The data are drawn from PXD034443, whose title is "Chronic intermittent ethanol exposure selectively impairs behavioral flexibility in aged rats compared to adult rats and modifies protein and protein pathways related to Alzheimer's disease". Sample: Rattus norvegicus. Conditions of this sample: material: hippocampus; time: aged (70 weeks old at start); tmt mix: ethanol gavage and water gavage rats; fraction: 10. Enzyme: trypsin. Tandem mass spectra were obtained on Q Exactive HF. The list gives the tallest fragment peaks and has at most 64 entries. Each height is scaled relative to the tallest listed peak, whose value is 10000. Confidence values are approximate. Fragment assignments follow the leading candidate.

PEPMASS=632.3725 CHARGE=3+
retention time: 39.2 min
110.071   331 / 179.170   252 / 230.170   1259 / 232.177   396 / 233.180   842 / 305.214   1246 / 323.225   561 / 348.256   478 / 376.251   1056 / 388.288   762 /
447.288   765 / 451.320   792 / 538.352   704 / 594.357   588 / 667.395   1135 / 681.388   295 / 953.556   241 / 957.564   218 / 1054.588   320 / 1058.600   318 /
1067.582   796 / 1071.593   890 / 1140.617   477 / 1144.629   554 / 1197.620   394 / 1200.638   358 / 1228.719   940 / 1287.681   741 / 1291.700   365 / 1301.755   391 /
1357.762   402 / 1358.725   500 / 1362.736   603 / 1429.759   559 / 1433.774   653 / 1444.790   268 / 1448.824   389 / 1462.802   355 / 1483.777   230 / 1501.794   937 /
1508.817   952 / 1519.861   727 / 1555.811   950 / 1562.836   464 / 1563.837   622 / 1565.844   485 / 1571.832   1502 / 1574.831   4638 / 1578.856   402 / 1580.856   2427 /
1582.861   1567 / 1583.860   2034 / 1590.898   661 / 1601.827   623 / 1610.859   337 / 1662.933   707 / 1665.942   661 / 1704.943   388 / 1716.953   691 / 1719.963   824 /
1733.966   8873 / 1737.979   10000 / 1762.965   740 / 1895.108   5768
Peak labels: 451.320 y1 | 538.352 y2 | 667.395 y3 | 1301.755 y6 | 1448.824 y7 | 1519.861 y8 | 376.251 b1 | 447.288 b2 | 594.357 b3 | 681.388 b4 | 1228.719 b6 | 1357.762 b7 | 1444.790 b8 | 348.256 a1 | 1895.108 precursor | 305.214 cleaved tag
Peptide matches: {"(+304.21)-AAFSK(+304.21)DESK(+304.21)": 0.90}
Mods: a TMTpro tag on the N-terminus, a TMTpro tag on K5 and a TMTpro tag on K9; Calculated mass: 1894.0982 Da; Mass error: -1.3 ppm; Intensity explained: 23%; Bond coverage: 7 of 8; From protein: Neural cell adhesion molecule 1 (Ncam1, P13596); Location: 777-785; Observed mass: 1894.096 Da